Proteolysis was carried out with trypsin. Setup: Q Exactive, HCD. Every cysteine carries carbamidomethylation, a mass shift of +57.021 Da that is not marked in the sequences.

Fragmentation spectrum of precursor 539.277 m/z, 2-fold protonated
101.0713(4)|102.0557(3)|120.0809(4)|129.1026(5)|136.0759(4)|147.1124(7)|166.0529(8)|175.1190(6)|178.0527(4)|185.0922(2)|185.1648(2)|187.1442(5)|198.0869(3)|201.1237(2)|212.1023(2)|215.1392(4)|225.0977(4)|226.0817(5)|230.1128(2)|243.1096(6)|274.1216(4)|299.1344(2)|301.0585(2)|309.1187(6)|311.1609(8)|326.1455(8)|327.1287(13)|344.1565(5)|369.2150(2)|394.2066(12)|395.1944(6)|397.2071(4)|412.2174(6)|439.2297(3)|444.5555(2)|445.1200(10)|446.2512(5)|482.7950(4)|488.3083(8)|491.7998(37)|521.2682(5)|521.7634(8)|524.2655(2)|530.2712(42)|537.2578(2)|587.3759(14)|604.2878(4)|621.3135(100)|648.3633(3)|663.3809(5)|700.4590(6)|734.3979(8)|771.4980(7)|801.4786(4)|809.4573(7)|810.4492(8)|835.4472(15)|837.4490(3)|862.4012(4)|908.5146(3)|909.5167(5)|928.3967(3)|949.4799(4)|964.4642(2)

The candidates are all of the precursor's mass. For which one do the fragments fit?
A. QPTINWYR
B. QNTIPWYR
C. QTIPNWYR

QNTIPWYR (B). Tally of matched b and y ions: 3 for A, 8 for B and 4 for C.

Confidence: very strong, 99%
Identified fragments: a1 (101.0713), immonium Y (136.0759), y1 (175.1190), internal TI-CO (187.1442), internal TI (215.1392), b2-H2O (225.0977), b2-NH3 (226.0817), b2 (243.1096), y4^2+ (311.1609), b3-H2O (326.1455), b3-NH3 (327.1287), b3 (344.1565), b4-H2O (439.2297), y3 (524.2655), precursor-H2O^2+ (530.2712), y4-NH3 (604.2878), y4 (621.3135), y5 (734.3979), y6 (835.4472)